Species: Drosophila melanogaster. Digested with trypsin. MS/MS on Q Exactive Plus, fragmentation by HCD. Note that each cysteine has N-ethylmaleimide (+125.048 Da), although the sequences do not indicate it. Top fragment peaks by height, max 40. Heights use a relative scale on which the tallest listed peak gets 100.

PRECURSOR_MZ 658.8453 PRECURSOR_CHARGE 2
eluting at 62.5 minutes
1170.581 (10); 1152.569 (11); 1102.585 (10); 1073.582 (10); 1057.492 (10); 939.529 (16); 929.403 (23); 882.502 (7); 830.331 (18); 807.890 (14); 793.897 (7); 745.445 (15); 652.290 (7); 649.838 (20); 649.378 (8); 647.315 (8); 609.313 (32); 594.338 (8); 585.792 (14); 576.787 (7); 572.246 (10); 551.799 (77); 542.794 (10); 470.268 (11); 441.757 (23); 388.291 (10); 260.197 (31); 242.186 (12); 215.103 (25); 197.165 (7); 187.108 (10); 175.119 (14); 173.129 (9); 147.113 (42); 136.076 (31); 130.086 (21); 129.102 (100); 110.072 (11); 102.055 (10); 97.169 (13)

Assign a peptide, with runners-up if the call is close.
- VDYGHEEVKLK	0.99

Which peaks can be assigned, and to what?
102.055 is E immonium, 110.072 is H immonium, 129.102 is y1-18, 130.086 is y1-17, 136.076 is Y immonium, 147.113 is y1, 187.108 is a2, 215.103 is b2, 242.186 is y2-18, 260.197 is y2, 388.291 is y3, 441.757 is y7^2+, 470.268 is y8^2+, 542.794 is y9-18^2+, 551.799 is y9^2+, 572.246 is b5, 576.787 is b10-18^2+, 585.792 is b10^2+, 609.313 is y10^2+, 649.838 is prec-18^2+, 745.445 is y6, 830.331 is b7, 882.502 is y7, 929.403 is b8, 939.529 is y8, 1057.492 is b9, 1102.585 is y9, 1152.569 is b10-18, 1170.581 is b10